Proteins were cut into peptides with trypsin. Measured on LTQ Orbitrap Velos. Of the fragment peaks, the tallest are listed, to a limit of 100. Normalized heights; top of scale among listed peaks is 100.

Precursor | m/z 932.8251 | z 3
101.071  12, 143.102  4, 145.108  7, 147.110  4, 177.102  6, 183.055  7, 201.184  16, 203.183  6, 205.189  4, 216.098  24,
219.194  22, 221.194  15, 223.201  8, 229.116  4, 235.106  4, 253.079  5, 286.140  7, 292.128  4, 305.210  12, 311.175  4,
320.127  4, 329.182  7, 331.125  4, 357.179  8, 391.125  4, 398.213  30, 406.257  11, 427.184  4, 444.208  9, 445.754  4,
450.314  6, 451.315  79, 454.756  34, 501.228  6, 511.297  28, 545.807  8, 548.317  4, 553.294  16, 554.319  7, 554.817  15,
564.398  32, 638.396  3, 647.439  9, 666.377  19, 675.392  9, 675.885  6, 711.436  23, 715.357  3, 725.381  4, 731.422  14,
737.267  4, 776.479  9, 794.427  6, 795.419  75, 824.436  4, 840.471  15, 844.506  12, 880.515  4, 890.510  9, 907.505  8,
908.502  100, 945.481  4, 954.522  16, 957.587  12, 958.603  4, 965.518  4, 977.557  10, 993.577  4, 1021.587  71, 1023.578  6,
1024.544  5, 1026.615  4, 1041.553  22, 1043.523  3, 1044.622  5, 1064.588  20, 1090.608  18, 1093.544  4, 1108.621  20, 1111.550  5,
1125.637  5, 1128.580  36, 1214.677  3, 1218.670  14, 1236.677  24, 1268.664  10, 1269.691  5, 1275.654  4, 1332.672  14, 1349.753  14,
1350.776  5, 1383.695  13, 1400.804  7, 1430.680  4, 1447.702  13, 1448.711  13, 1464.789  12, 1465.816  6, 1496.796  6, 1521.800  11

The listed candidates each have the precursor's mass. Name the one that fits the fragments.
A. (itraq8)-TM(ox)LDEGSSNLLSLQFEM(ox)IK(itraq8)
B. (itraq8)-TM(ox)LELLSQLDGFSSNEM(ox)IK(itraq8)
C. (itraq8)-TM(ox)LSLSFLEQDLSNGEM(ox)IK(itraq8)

B
Matched b and y ions per candidate: 7 for A, 21 for B and 7 for C.

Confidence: 0.99
Peak annotations: y1 = 451.315, y2 = 564.398, y3 = 711.436, y4 = 840.471, y5 = 954.522, y6 = 1041.553, y7 = 1128.580, y8 = 1275.654, y9 = 1332.672, y10 = 1447.702, b1 = 406.257, b2 = 553.294, b3 = 666.377, b4 = 795.419, b5 = 908.502, b6 = 1021.587, b7 = 1108.621, b8 = 1236.677, b9 = 1349.753, b10 = 1464.789, b11 = 1521.800, y3-64 = 647.439, y4-64 = 776.479, y6-64 = 977.557, y7-64 = 1064.588, y7-17 = 1111.550, y10-64 = 1383.695, y10-17 = 1430.680, y10-18(2+) = 715.357, b4-64 = 731.422, b5-64 = 844.506, b6-64 = 957.587, b7-64 = 1044.622, b7-18 = 1090.608, b8-18 = 1218.670, internal-SQ = 216.098, internal-LD = 229.116, internal-FS = 235.106, internal-LDG = 286.140, internal-GFS = 292.128, internal-LSQ = 329.182, internal-SNE = 331.125, internal-NEM(ox) = 391.125, internal-SQLD = 444.208, imm. Q = 101.071, whole tag = 305.210, y10 iso1 = 1448.711